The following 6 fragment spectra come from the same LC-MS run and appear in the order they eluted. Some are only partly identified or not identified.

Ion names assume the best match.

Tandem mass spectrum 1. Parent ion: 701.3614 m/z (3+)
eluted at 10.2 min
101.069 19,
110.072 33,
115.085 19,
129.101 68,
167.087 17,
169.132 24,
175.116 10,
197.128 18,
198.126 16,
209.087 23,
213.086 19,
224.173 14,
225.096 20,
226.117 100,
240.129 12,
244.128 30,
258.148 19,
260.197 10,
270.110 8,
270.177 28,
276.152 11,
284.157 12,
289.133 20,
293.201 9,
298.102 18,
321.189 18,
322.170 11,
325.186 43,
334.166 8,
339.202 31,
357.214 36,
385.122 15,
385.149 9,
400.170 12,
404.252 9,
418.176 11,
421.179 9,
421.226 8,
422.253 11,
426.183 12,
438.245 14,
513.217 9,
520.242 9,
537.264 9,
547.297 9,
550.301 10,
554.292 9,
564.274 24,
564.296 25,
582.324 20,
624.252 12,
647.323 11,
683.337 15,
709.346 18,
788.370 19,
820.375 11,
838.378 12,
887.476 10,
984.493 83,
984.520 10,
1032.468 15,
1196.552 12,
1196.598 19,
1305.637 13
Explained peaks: imm(Q) = 101.069; imm(H) = 110.072; y1-H2O = 129.101; b2-H2O = 226.117; b2 = 244.128; y2-H2O = 258.148; y2 = 276.152; internal-PVS = 284.157; internal-QPV = 325.186; b3-H2O = 339.202; b3 = 357.214; y3 = 404.252; internal-C(cam)KE = 418.176; internal-PVQPD = 537.264; y4 = 564.274; b5 = 582.324; y5-H2O = 683.337; internal-PVSHC(cam)K = 709.346; y6 = 788.370; y8 = 984.493; y10 = 1196.552
Top candidate: DKLPQPVQPDPVSHC(cam)KEK
Certainty: 0.99
Calculated mass: 2101.0626 Da
Bonds covered: 9 of 17
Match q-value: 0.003
Residues whose order the peaks leave open: D1-K2, P4-Q5, P6-Q8, P9-D10, P11-V12, S13-H14, E17-K18

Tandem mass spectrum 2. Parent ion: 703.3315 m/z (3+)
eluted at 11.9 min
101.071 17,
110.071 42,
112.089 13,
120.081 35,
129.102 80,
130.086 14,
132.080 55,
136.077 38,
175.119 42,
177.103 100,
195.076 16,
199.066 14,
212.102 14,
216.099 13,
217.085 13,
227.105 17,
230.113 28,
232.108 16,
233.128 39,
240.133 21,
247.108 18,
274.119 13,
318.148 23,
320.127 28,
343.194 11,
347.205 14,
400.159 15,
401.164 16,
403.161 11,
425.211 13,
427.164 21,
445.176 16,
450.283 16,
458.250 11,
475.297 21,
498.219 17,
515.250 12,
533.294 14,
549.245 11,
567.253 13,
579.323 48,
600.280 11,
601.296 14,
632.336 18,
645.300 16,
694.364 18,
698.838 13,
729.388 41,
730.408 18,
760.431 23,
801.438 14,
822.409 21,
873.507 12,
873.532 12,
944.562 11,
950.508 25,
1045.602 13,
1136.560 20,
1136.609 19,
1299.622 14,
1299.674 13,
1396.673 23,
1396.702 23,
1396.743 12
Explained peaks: imm(Q) = 101.071; imm(H) = 110.071; imm(F) = 120.081; imm(Y) = 136.077; y1 = 175.119; b2-H2O = 274.119; b11++ = 698.838; b11 = 1396.673
Top candidate: YQC(cam)PKVLPC(cam)LHTFC(cam)ER
Certainty: 0.35
Could also be: YMEEEYEAEFQVKITAK (0.10)
The fragments do not clearly separate these candidates.

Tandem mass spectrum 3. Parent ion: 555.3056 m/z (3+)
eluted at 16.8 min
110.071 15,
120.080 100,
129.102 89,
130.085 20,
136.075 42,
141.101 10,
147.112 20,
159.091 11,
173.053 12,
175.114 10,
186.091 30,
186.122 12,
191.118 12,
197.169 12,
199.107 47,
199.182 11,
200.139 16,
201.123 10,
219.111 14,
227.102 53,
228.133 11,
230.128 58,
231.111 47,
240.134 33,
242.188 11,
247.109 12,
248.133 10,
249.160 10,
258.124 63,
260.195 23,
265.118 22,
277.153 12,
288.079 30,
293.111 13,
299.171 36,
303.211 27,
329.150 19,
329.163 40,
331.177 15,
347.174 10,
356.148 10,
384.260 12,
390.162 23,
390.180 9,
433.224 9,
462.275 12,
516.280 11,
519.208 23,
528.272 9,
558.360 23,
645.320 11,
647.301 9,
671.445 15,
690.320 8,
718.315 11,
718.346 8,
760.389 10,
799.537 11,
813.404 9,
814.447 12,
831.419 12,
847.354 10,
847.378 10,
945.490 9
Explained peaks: imm(F) = 120.080; y1-H2O = 129.102; y1-NH3 = 130.085; imm(Y) = 136.075; y1 = 147.112; b2-H2O = 258.124; y2 = 260.195; internal-IAN = 299.171; b3-H2O = 329.163; b3 = 347.174; internal-PEY = 390.162; internal-PEYE = 519.208; y5 = 558.360; internal-PEYEK = 647.301; y6 = 671.445; b6-H2O = 718.315; internal-PEYEKI = 760.389; y7 = 799.537; b7-H2O = 847.354
Top candidate: QFAPEYEKIANILK
Certainty: 0.90
Calculated mass: 1662.8981 Da
Bonds covered: 6 of 13
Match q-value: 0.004
Residues whose order the peaks leave open: Q1-A3, P4-E7, A10-I12

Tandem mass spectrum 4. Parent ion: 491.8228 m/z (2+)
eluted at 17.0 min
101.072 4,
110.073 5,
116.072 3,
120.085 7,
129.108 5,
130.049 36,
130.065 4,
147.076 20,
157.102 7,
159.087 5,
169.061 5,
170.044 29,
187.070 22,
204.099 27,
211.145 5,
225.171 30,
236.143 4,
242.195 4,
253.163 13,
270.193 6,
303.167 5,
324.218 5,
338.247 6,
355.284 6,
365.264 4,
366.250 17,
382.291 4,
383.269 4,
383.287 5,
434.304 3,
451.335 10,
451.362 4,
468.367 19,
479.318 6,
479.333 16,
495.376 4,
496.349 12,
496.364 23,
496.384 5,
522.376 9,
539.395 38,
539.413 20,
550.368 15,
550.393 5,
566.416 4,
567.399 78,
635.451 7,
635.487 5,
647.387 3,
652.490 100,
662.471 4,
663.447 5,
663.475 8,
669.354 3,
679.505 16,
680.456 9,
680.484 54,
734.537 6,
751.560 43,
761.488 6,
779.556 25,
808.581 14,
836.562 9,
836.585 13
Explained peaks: imm(Q) = 101.072; y1-NH3 = 130.049; y1 = 147.076; y2-NH3 = 187.070; y2 = 204.099; a2 = 242.195; b2-NH3 = 253.163; b2 = 270.193; y3 = 303.167; a3 = 355.284; b3-H2O = 365.264; b3-NH3 = 366.250; b3 = 383.269; a4 = 468.367; b4-NH3 = 479.333; b4 = 496.364; b5-NH3 = 550.368; b5 = 567.399; a6 = 652.490; b6-H2O = 662.471; b6-NH3 = 663.447; b6 = 680.484; a7 = 751.560; b7 = 779.556; a8 = 808.581; b8 = 836.562
Top candidate: RLLLAIVGQ
Certainty: 0.99
Calculated mass: 981.6335 Da
Bonds covered: 7 of 8
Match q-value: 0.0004
Residues whose order the peaks leave open: R1-L2

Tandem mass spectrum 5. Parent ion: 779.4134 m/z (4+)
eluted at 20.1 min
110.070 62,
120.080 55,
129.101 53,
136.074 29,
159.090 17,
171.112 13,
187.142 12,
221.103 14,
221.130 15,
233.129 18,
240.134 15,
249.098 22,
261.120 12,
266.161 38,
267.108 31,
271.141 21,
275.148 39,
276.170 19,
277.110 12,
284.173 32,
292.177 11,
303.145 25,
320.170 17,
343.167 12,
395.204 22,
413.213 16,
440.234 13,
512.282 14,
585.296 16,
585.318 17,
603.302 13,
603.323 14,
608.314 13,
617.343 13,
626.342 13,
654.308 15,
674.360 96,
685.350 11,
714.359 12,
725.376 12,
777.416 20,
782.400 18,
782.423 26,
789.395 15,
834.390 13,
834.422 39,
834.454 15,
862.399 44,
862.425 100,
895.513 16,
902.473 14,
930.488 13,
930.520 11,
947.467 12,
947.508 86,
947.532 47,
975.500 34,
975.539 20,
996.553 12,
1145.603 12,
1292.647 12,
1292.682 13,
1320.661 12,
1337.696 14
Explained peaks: imm(H) = 110.070; imm(F) = 120.080; y1-H2O = 129.101; imm(Y) = 136.074; imm(W) = 159.090; internal-GL = 171.112; internal-EH-H2O = 249.098; y2-H2O = 266.161; internal-EH = 267.108; internal-GVN = 271.141; internal-FK = 276.170; y2 = 284.173; a2 = 292.177; b2-NH3 = 303.145; b2 = 320.170; y3-H2O = 395.204; y3 = 413.213; y4 = 512.282; y5-H2O = 608.314; b5 = 617.343; b16+++ = 626.342; b6 = 674.360; y7 = 782.423; b14++ = 789.395; b8 = 862.425; y8 = 895.513; b16-NH3++ = 930.488; a9 = 947.508; b9 = 975.500; y9 = 996.553; a12 = 1292.682; b12 = 1320.661
Top candidate: RYPLSGMGLPTFKEWIQNTLGVNVEHK
Certainty: 0.99
Calculated mass: 3113.6121 Da
Bonds covered: 14 of 26
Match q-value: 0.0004
Residues whose order the peaks leave open: R1-Y2, P3-S5, M7-G8, P10-F12, K13-E14, W15-I16, Q17-N18, G21-N23, H26-K27

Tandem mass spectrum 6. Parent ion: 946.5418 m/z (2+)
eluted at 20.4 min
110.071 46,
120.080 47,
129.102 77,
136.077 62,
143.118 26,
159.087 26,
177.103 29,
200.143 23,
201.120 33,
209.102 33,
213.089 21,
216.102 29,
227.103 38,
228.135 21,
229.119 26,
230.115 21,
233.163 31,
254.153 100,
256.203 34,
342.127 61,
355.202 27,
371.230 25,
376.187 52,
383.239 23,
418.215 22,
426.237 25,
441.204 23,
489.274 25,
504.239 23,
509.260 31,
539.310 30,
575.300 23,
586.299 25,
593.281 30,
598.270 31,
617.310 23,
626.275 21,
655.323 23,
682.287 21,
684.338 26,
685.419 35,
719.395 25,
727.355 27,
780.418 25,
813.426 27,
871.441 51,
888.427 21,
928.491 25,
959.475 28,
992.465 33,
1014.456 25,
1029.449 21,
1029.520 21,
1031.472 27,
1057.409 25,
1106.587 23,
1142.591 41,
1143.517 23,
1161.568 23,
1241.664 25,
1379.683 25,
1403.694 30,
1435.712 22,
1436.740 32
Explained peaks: imm(F) = 120.080; y1-H2O = 129.102; imm(Y) = 136.077; a2 = 233.163; b3 = 376.187; b4 = 489.274; y6 = 685.419
Top candidate: FLDILLTLDYPKEALK
Certainty: 0.60

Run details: Proteins were subjected to digestion with trypsin. Spectrometer: TripleTOF 5600.